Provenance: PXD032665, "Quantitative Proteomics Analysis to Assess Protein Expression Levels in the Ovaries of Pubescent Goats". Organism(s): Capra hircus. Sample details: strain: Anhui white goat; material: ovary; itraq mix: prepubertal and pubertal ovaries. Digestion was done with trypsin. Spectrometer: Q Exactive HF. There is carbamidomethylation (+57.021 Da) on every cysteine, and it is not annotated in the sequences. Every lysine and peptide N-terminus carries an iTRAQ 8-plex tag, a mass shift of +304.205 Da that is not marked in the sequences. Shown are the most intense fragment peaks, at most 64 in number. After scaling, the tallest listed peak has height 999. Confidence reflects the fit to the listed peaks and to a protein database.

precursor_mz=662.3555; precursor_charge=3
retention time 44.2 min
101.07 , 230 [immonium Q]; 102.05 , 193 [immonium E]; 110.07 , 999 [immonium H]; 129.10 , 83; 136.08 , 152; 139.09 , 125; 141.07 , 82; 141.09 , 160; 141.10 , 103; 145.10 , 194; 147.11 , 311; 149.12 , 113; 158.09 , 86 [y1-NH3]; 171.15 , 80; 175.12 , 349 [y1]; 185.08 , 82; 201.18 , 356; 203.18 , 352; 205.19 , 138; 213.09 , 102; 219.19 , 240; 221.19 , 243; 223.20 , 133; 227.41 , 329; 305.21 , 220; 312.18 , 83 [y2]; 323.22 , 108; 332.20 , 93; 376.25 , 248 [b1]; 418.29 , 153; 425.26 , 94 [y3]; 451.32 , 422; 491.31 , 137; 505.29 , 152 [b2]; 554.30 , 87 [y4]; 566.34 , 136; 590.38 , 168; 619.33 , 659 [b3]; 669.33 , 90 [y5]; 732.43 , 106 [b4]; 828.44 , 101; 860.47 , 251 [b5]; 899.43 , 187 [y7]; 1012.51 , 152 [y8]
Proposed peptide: AENLQLLTEN[+0.9840]ELHR, probability 0.99
Molecular formula: C78[13C]7H141N24[15N]O29
Calculated monoisotopic mass: 1984.0532 Da
Mass error: -4.3 ppm
Share of listed intensity explained: 45%
Backbone bonds with an ion: 12 of 13
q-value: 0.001
Protein match: HEXIM P-TEFb complex subunit 1 (HEXIM1, A0A452DPS3)
Protein positions: 295-308
Species: Capra hircus
Measured neutral mass: 1984.045 Da
Residues the ladder does not order: T8-E9